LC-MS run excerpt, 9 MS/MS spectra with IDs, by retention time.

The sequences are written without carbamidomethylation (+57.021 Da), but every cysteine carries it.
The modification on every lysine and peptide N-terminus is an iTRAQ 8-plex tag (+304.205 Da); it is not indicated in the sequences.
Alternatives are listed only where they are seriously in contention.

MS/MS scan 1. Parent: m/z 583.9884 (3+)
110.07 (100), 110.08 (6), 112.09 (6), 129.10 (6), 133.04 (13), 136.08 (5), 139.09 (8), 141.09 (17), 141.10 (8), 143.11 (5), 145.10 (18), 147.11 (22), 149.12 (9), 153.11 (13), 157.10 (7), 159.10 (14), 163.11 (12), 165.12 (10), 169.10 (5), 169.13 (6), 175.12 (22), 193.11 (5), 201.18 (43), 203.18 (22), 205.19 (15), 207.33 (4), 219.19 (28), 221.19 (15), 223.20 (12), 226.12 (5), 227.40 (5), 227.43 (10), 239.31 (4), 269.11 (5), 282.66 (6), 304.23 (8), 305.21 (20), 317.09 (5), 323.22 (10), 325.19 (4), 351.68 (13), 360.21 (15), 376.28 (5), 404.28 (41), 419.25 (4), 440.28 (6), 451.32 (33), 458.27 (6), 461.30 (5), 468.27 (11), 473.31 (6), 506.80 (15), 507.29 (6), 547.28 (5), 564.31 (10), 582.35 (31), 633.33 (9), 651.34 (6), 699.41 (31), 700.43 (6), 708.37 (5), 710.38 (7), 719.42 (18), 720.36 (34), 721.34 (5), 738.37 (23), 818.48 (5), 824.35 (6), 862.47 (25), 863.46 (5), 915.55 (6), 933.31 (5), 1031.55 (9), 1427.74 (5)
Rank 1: VCSSPPVHMK
Posterior probability: 0.99
Precursor error: -5.3 ppm | Order not shown by the fragments: none
Ion assignments: 451.32 -> y1; 582.35 -> y2; 719.42 -> y3; 360.21 -> y3(2+); 818.48 -> y4; 915.55 -> y5; 458.27 -> y5(2+); 506.80 -> y6(2+); 404.28 -> b1; 564.31 -> b2; 651.34 -> b3; 738.37 -> b4; 1031.55 -> b7; 633.33 -> b3-H2O; 720.36 -> b4-H2O; 376.28 -> a1; 710.38 -> a4; 110.07 -> imm(H); 133.04 -> imm(C(cam)); 305.21 -> cleaved tag

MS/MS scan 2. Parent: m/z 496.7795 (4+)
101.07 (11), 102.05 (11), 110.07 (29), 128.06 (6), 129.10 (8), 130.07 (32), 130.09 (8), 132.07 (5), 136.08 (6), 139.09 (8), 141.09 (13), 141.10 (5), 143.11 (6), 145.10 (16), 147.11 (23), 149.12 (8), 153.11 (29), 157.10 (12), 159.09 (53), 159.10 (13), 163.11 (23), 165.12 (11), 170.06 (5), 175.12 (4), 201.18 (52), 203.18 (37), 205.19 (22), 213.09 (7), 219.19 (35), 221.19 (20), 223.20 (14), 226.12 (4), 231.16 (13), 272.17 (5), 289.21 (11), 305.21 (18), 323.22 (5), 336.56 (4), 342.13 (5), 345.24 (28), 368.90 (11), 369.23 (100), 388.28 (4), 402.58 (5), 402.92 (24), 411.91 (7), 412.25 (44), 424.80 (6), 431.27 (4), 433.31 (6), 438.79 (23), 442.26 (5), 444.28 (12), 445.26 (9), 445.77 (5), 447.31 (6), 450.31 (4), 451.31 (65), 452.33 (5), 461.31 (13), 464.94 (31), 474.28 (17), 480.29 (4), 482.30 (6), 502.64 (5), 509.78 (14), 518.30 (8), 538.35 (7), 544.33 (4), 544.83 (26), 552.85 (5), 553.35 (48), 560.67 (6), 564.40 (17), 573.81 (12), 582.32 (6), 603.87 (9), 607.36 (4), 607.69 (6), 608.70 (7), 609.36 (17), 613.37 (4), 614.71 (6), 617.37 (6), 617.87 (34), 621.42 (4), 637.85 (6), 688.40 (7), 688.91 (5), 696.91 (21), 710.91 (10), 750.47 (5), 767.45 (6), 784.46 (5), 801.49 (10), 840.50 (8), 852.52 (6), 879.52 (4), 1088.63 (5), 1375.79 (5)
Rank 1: RLWEEQQATSK
Posterior probability: 0.90
Precursor error: -5.5 ppm | Order not shown by the fragments: L2-E4, Q7-T9
Ion assignments: 451.31 -> y1; 538.35 -> y2; 461.31 -> b1; 231.16 -> b1(2+); 445.26 -> b4(2+); 509.78 -> b5(2+); 573.81 -> b6(2+); 433.31 -> a1; 101.07 -> imm(Q); 102.05 -> imm(E); 159.09 -> imm(W); 305.21 -> cleaved tag

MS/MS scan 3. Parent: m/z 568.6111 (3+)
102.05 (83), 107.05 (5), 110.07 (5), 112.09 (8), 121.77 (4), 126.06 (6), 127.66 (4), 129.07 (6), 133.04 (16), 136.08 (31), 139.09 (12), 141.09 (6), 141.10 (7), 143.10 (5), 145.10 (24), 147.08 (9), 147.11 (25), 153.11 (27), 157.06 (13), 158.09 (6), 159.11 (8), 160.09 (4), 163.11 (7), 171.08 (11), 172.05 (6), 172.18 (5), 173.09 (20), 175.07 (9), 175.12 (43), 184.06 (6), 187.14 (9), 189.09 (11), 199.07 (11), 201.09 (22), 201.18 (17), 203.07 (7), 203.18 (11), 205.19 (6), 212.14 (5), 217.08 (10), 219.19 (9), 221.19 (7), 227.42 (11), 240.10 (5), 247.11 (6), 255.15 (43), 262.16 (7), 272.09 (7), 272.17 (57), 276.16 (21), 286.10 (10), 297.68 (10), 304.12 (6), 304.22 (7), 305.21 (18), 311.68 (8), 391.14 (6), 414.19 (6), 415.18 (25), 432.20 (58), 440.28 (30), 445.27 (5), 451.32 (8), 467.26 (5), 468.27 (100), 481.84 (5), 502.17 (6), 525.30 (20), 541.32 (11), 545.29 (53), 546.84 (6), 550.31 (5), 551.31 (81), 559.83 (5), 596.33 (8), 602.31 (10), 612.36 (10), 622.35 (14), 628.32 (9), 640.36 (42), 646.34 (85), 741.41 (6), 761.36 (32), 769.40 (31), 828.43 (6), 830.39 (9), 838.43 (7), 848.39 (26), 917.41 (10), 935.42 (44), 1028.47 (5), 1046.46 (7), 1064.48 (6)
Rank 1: YTAESSDTLCPR
Posterior probability: 0.99
Precursor error: -1.4 ppm | Order not shown by the fragments: T2-A3
Ion assignments: 175.12 -> y1; 272.17 -> y2; 432.20 -> y3; 545.29 -> y4; 646.34 -> y5; 761.36 -> y6; 848.39 -> y7; 935.42 -> y8; 1064.48 -> y9; 468.27 -> b1; 640.36 -> b3; 769.40 -> b4; 158.09 -> y1-NH3; 255.15 -> y2-NH3; 414.19 -> y3-H2O; 415.18 -> y3-NH3; 628.32 -> y5-H2O; 830.39 -> y7-H2O; 917.41 -> y8-H2O; 1046.46 -> y9-H2O; 551.31 -> b2-H2O; 622.35 -> b3-H2O; 838.43 -> b5-H2O; 440.28 -> a1; 541.32 -> a2; 612.36 -> a3; 741.41 -> a4; 145.10 -> int TA-CO; 147.08 -> int SS-CO; 157.06 -> int SS-H2O; 173.09 -> int TA; 175.07 -> int SS; 189.09 -> int ES-CO; 199.07 -> int ES-H2O; 201.09 -> int AE; 203.07 -> int SD; 217.08 -> int ES; 391.14 -> int SSDT; 102.05 -> imm(E); 112.09 -> imm(R-NH3); 133.04 -> imm(C(cam)); 136.08 -> imm(Y)

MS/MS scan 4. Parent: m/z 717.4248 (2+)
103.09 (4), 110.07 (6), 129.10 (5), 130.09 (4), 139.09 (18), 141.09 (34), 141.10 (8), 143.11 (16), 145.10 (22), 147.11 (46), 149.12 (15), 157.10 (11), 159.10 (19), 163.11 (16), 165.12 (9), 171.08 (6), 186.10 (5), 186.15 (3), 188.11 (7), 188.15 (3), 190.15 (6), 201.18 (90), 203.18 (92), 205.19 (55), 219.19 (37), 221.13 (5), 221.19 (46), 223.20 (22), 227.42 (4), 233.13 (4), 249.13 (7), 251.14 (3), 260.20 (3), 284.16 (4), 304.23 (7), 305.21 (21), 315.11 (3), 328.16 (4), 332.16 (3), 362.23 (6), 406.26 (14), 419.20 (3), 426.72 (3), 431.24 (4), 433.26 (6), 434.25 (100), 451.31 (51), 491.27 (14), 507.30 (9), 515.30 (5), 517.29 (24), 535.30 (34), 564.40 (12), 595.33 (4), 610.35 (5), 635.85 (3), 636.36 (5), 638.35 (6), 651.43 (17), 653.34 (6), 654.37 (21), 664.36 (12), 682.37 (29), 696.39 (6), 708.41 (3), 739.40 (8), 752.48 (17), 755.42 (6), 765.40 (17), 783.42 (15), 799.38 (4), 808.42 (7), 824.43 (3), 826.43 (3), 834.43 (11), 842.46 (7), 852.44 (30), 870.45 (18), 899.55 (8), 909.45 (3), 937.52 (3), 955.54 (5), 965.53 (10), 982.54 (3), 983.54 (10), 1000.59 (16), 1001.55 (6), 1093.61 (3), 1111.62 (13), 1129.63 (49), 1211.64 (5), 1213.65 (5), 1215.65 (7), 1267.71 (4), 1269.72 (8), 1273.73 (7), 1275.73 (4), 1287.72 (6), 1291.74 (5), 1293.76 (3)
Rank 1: ETFTSLK
Posterior probability: 0.99
Precursor error: -2.5 ppm | Order not shown by the fragments: none
Ion assignments: 451.31 -> y1; 564.40 -> y2; 651.43 -> y3; 752.48 -> y4; 899.55 -> y5; 1000.59 -> y6; 434.25 -> b1; 535.30 -> b2; 682.37 -> b3; 783.42 -> b4; 870.45 -> b5; 983.54 -> b6; 517.29 -> b2-H2O; 664.36 -> b3-H2O; 765.40 -> b4-H2O; 852.44 -> b5-H2O; 965.53 -> b6-H2O; 406.26 -> a1; 507.30 -> a2; 654.37 -> a3; 755.42 -> a4; 842.46 -> a5; 955.54 -> a6; 708.41 -> precursor-H2O(2+); 305.21 -> cleaved tag

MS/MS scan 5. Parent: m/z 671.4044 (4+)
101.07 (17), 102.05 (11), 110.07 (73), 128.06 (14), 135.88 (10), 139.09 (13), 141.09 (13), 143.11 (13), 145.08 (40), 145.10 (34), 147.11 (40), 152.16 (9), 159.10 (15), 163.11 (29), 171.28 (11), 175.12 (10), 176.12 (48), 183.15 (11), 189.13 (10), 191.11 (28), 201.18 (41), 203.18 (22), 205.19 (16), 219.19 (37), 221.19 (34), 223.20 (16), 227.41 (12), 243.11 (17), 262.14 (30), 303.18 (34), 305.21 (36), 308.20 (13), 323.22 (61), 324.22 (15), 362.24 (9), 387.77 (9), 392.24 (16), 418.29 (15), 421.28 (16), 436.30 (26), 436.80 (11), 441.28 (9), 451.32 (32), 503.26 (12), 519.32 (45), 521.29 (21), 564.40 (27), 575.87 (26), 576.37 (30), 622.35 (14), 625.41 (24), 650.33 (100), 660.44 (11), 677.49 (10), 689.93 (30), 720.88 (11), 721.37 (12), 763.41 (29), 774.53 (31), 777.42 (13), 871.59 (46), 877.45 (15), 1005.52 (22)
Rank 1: SEEINQFLNKPPLLK
Posterior probability: 0.99
Precursor error: +0.0 ppm | Order not shown by the fragments: F7-K10
Ion assignments: 451.32 -> y1; 564.40 -> y2; 677.49 -> y3; 774.53 -> y4; 387.77 -> y4(2+); 871.59 -> y5; 436.30 -> y5(2+); 392.24 -> b1; 521.29 -> b2; 650.33 -> b3; 763.41 -> b4; 877.45 -> b5; 1005.52 -> b6; 324.22 -> int PLL; 421.28 -> int PPLL; 101.07 -> imm(Q); 102.05 -> imm(E); 305.21 -> cleaved tag

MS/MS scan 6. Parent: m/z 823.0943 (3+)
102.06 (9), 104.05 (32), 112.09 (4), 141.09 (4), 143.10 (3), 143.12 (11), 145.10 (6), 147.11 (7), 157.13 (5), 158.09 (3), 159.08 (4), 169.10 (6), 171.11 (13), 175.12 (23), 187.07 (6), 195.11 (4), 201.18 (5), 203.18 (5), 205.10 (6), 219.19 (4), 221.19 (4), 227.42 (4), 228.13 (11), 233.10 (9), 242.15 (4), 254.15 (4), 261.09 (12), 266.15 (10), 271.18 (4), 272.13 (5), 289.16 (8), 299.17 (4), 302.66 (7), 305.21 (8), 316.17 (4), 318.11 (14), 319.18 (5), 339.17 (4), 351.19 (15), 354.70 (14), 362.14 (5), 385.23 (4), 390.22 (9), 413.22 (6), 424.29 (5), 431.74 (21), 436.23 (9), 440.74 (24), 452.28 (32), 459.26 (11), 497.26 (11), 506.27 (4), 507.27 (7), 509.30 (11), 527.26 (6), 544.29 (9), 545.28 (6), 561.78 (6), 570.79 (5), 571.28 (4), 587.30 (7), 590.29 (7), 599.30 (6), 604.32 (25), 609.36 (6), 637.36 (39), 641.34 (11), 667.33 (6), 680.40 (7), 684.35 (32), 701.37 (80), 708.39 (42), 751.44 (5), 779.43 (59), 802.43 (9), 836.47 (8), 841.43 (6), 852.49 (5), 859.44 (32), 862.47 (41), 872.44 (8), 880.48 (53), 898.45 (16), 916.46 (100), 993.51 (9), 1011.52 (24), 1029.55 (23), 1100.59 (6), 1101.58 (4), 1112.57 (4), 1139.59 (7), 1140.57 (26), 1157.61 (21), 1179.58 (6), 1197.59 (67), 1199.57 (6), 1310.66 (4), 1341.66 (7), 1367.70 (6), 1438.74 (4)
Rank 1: FGQAATMEGIGAIGGTPPAFNR
Posterior probability: 0.99
Precursor error: -0.9 ppm | Order not shown by the fragments: none
Ion assignments: 175.12 -> y1; 289.16 -> y2; 436.23 -> y3; 507.27 -> y4; 604.32 -> y5; 302.66 -> y5(2+); 701.37 -> y6; 351.19 -> y6(2+); 802.43 -> y7; 859.44 -> y8; 916.46 -> y9; 1029.55 -> y10; 1100.59 -> y11; 1157.61 -> y12; 452.28 -> b1; 509.30 -> b2; 637.36 -> b3; 708.39 -> b4; 779.43 -> b5; 880.48 -> b6; 1011.52 -> b7; 1140.57 -> b8; 1197.59 -> b9; 1310.66 -> b10; 1367.70 -> b11; 1438.74 -> b12; 158.09 -> y1-NH3; 272.13 -> y2-NH3; 587.30 -> y5-NH3; 684.35 -> y6-NH3; 841.43 -> y8-H2O; 898.45 -> y9-H2O; 506.27 -> y10-H2O(2+); 1139.59 -> y12-H2O; 570.79 -> y12-NH3(2+); 862.47 -> b6-H2O; 993.51 -> b7-H2O; 1179.58 -> b9-H2O; 424.29 -> a1; 609.36 -> a3; 680.40 -> a4; 751.44 -> a5; 852.49 -> a6; 1112.57 -> a8; 143.12 -> int GI-CO; 159.08 -> int GT; 169.10 -> int PA; 171.11 -> int GI; 187.07 -> int EG; 195.11 -> int PP; 205.10 -> int TM-CO; 228.13 -> int GIG; 233.10 -> int TM; 242.15 -> int IGA; 261.09 -> int ME; 266.15 -> int PPA; 299.17 -> int GIGA; 316.17 -> int PAF; 318.11 -> int MEG; 362.14 -> int TME; 413.22 -> int PPAF; 527.26 -> int PPAFN; 102.06 -> imm(E); 104.05 -> imm(M); 112.09 -> imm(R-NH3)

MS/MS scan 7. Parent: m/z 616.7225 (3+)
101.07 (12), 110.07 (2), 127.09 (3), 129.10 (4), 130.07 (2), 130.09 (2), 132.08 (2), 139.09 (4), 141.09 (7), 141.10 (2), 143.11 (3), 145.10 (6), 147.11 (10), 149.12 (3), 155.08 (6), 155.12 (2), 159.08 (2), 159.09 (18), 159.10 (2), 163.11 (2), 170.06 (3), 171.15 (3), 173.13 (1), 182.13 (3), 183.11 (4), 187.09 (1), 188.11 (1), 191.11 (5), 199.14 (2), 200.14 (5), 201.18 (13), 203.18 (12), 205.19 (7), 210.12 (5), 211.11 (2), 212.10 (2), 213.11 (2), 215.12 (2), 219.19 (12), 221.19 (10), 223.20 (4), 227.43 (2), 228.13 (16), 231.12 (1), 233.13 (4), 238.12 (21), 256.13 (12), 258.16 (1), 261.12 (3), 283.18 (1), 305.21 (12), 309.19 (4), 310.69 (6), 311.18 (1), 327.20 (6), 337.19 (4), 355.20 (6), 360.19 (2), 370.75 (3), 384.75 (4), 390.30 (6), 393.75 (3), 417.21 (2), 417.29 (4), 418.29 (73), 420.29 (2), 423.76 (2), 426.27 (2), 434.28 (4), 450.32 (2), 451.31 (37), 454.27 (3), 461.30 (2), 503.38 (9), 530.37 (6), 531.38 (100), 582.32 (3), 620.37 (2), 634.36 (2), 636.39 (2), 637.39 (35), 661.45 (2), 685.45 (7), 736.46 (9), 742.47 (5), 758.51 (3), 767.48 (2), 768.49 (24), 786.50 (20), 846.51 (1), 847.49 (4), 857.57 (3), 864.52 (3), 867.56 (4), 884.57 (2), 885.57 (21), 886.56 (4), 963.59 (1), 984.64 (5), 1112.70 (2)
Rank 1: LIPGTVVQVWK
Posterior probability: 0.99
Precursor error: -2.0 ppm | Order not shown by the fragments: P3-G4
Ion assignments: 451.31 -> y1; 637.39 -> y2; 736.46 -> y3; 864.52 -> y4; 963.59 -> y5; 418.29 -> b1; 531.38 -> b2; 685.45 -> b4; 786.50 -> b5; 885.57 -> b6; 984.64 -> b7; 1112.70 -> b8; 434.28 -> y1-NH3; 620.37 -> y2-NH3; 310.69 -> y2-NH3(2+); 846.51 -> y4-H2O; 847.49 -> y4-NH3; 768.49 -> b5-H2O; 867.56 -> b6-H2O; 390.30 -> a1; 503.38 -> a2; 758.51 -> a5; 857.57 -> a6; 127.09 -> int PG-CO; 155.08 -> int PG; 159.08 -> int GT; 171.15 -> int VV-CO; 199.14 -> int VV; 200.14 -> int VQ-CO; 228.13 -> int VQ; 238.12 -> int PGT-H2O; 256.13 -> int PGT; 327.20 -> int VVQ; 355.20 -> int PGTV; 426.27 -> int VVQV; 454.27 -> int PGTVV; 582.32 -> int PGTVVQ; 101.07 -> imm(Q); 159.09 -> imm(W)

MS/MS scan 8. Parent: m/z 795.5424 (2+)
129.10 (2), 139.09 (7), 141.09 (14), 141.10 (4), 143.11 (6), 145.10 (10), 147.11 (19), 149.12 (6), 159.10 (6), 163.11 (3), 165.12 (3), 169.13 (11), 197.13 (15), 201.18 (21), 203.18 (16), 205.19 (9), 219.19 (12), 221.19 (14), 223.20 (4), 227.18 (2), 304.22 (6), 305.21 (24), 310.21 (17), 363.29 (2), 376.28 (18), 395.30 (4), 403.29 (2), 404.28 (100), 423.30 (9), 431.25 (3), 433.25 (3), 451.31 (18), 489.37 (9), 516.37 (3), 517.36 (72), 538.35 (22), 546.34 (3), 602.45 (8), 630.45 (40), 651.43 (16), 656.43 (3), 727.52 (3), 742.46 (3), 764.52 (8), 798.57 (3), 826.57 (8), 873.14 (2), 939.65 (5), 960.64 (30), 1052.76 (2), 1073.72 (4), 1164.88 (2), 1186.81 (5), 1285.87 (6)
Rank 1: VLLPVLLSK
Posterior probability: 0.99
Precursor error: -2.4 ppm | Order not shown by the fragments: P4-V5
Ion assignments: 451.31 -> y1; 538.35 -> y2; 651.43 -> y3; 764.52 -> y4; 960.64 -> y6; 1073.72 -> y7; 1186.81 -> y8; 404.28 -> b1; 517.36 -> b2; 630.45 -> b3; 826.57 -> b5; 939.65 -> b6; 1052.76 -> b7; 423.30 -> y5-H2O(2+); 376.28 -> a1; 489.37 -> a2; 602.45 -> a3; 798.57 -> a5; 169.13 -> int PV-CO; 197.13 -> int PV; 310.21 -> int LPV

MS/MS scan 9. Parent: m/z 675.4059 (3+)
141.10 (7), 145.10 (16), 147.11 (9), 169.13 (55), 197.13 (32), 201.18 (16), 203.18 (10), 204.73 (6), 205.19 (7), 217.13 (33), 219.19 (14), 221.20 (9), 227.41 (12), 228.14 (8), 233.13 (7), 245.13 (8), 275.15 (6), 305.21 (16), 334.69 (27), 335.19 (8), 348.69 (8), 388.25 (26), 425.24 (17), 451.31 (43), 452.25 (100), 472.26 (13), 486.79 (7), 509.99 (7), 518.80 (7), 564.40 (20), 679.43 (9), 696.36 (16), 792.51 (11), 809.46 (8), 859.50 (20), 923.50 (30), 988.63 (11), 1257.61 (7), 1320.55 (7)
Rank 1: M[+15.9949]PFINIPVLDIK
Posterior probability: 0.99
Precursor error: -2.1 ppm | Order not shown by the fragments: P2-F3, P7-V8
Ion assignments: 451.31 -> y1; 564.40 -> y2; 679.43 -> y3; 792.51 -> y4; 988.63 -> y6; 452.25 -> b1; 696.36 -> b3; 809.46 -> b4; 923.50 -> b5; 388.25 -> y4-NH3(2+); 169.13 -> int PV-CO; 197.13 -> int PV; 217.13 -> int PF-CO; 228.14 -> int IN; 245.13 -> int PF; 425.24 -> int PVLD; 472.26 -> int PFIN; 305.21 -> cleaved tag

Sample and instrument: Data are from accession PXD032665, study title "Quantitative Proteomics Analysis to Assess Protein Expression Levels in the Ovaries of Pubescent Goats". Organism: Capra hircus. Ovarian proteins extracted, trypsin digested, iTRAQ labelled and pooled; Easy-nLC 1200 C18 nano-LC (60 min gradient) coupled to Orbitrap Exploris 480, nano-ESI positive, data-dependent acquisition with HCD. Sample details: strain: Anhui white goat; material: ovary; itraq mix: prepubertal and pubertal ovaries. Peptides were produced with trypsin as the protease.